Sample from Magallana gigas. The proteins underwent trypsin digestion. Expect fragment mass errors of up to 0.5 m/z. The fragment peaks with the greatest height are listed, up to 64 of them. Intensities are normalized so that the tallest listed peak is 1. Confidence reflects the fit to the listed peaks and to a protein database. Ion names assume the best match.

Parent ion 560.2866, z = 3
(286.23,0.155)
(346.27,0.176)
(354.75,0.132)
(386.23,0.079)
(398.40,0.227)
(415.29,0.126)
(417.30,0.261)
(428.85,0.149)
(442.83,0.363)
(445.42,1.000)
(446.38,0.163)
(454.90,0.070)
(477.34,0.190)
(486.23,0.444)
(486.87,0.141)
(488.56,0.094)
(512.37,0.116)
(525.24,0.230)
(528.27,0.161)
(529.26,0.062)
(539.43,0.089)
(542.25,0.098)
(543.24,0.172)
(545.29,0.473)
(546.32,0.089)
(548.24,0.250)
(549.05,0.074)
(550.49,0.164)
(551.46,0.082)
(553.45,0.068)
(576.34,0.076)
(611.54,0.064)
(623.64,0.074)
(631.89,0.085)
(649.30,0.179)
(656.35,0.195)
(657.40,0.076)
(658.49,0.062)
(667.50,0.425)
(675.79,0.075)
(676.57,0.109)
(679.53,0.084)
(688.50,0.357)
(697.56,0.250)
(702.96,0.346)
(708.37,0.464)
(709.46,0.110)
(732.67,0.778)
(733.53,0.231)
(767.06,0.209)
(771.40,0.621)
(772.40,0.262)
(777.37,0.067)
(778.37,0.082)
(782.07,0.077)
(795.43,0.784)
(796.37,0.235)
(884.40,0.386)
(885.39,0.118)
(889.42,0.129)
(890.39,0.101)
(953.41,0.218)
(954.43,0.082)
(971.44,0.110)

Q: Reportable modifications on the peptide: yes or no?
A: None to report.

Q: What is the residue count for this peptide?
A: Length: 14 residues.

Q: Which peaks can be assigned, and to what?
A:
* 286.23 = b2
* 346.27 = y3
* 354.75 = y6^2+
* 386.23 = b6^2+
* 398.40 = y7^2+
* 415.29 = b3
* 417.30 = y4
* 442.83 = b7^2+
* 454.90 = y8^2+
* 477.34 = b8-H2O^2+
* 486.23 = b8^2+
* 512.37 = y9^2+
* 528.27 = b4
* 529.26 = b4 M+1
* 545.29 = y5
* 546.32 = y5 M+1
* 576.34 = y10^2+
* 631.89 = b10^2+
* 656.35 = b5
* 657.40 = b5 M+1
* 667.50 = b11^2+
* 697.56 = y12^2+
* 702.96 = b12^2+
* 708.37 = y6
* 709.46 = y6 M+1
* 767.06 = b13^2+
* 771.40 = b6
* 772.40 = b6 M+1
* 777.37 = y7-H2O
* 778.37 = y7-NH3
* 795.43 = y7
* 796.37 = y7 M+1
* 884.40 = b7
* 885.39 = b7 M+1
* 971.44 = b8

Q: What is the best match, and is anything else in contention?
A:
1. VWELQDLSYQAAQK: confident, 99%